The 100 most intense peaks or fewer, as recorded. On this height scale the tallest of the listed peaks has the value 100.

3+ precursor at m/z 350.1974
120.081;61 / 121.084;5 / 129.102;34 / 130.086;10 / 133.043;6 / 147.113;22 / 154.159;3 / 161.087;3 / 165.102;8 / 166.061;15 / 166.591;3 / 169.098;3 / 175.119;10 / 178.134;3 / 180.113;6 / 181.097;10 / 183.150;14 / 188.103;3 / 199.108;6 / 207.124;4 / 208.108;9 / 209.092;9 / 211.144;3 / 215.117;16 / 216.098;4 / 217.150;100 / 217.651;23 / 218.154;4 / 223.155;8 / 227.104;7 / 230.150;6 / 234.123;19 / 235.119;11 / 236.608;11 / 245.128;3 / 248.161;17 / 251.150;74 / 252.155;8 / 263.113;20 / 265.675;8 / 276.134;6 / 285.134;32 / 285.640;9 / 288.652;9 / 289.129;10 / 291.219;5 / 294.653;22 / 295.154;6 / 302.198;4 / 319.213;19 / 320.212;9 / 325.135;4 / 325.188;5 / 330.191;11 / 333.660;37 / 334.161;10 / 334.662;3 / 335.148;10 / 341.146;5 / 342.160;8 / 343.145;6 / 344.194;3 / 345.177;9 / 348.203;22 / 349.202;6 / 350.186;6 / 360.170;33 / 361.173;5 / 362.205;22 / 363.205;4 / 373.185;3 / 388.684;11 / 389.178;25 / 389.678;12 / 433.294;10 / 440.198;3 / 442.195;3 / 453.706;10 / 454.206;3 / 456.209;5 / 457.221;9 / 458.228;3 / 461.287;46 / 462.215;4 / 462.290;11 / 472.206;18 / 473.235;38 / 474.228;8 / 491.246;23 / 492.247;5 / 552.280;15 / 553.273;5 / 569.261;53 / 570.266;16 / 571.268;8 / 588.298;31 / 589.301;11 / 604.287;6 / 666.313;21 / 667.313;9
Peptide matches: {"LHPLPENTK": 0.99}
PTMs: none; Mass error: -0.9 ppm; Intensity explained: 34%; Bond coverage: 7 of 8; Protein: trypsin (cfi, A0A8C4H1E1); Organism: Dicentrarchus labrax; Neutral mass: 1047.570 Da
Peaks accounted for: 251.150 [b2], 461.287 [b4], 473.235 [y4-H2O], 129.102 [y1-H2O], 588.298 [y5], 491.246 [y4], 348.203 [b3], 147.113 [y1], 294.653 [y5^2+], 362.205 [y3], 248.161 [y2], 330.191 [b3-H2O], 462.290 [b4 isotope], 589.301 [y5 isotope], 130.086 [y1-NH3], 433.294 [a4], 345.177 [y3-NH3], 320.212 [a3], 252.155 [b2 isotope], 223.155 [a2], 295.154 [y5^2+ isotope], 230.150 [y2-H2O], 341.146 [internal PEN], 492.247 [y4 isotope], 442.195 [internal PENT], 344.194 [b6^2+]

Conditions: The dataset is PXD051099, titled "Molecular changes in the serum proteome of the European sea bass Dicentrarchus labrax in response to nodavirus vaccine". The material is from Dicentrarchus labrax. Sample details: material: blood serum. The protein sample was treated with trypsin for digestion. The data come from Orbitrap Exploris 480.